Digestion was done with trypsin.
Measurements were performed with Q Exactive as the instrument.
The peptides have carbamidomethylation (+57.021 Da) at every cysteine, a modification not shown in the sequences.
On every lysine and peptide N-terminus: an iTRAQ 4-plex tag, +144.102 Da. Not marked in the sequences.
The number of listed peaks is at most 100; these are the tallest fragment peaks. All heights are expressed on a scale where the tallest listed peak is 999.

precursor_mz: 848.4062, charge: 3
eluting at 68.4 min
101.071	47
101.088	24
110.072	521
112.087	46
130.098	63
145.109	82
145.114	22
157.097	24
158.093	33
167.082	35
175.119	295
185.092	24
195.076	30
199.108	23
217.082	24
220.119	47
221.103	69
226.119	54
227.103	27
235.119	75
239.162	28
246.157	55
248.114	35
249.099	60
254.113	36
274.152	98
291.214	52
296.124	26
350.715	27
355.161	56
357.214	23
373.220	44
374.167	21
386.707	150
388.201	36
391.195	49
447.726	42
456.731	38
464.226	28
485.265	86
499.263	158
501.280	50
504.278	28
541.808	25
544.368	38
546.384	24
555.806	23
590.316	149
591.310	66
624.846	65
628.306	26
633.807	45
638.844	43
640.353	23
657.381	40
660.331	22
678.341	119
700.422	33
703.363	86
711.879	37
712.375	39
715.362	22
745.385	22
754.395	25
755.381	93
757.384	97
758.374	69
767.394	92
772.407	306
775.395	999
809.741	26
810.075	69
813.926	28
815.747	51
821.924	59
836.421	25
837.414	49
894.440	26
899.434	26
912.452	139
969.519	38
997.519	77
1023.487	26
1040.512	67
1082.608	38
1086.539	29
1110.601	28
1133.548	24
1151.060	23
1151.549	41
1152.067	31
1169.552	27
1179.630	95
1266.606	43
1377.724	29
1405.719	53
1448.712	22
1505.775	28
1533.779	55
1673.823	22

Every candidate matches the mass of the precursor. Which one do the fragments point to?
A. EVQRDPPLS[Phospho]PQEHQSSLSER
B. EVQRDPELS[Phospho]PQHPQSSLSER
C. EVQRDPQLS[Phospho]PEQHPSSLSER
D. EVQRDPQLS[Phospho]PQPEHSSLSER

C, sequence EVQRDPQLS[Phospho]PEQHPSSLSER.

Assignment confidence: firm
Labelled peaks: 101.07 (immonium Q), 110.07 (immonium H), 112.09 (immonium R-NH3), 145.11 (tag ion), 157.10 (int(PS-CO)), 158.09 (y1-NH3), 167.08 (int(PS-H2O)), 175.12 (y1), 185.09 (int(PS)), 199.11 (int(PE-CO)), 217.08 (int(SE)), 226.12 (int(PQ)), 227.10 (int(PE)), 235.12 (int(HP)), 246.16 (a1), 274.15 (b1), 355.16 (int(PEQ)), 373.22 (b2), 374.17 (y3-NH3), 386.71 (b5(2+)), 388.20 (y7(2+)), 391.20 (y3), 447.73 (y8-H2O(2+)), 456.73 (y8(2+)), 499.26 (b7(2+)), 501.28 (b3), 504.28 (y4), 555.81 (b8(2+)), 590.32 (b9-H3PO4(2+)), 591.31 (y5), 633.81 (y11(2+)), 638.84 (b10-H3PO4(2+)), 640.35 (b4-NH3), 657.38 (b4), 660.33 (y6-H2O), 678.34 (y6), 703.36 (b11-H3PO4(2+)), 754.40 (b5-H2O), 755.38 (b5-NH3), 757.38 (y7-H2O), 758.37 (y7-NH3), 767.39 (b12-H3PO4(2+)), 772.41 (b5), 775.40 (y7), 815.75 (parent-H3PO4(3+)), 837.41 (y15-H3PO4(2+)), 894.44 (y8-H2O), 912.45 (y8), 969.52 (a7), 997.52 (b7), 1023.49 (y9-NH3), 1040.51 (y9), 1082.61 (a8), 1086.54 (y19-H3PO4(2+)), 1110.60 (b8), 1151.55 (y10-H2O), 1169.55 (y10), 1179.63 (b9-H3PO4), 1266.61 (y11), 1405.72 (b11-H3PO4), 1448.71 (y13-H3PO4), 1533.78 (b12-H3PO4), 1673.82 (y15-H3PO4)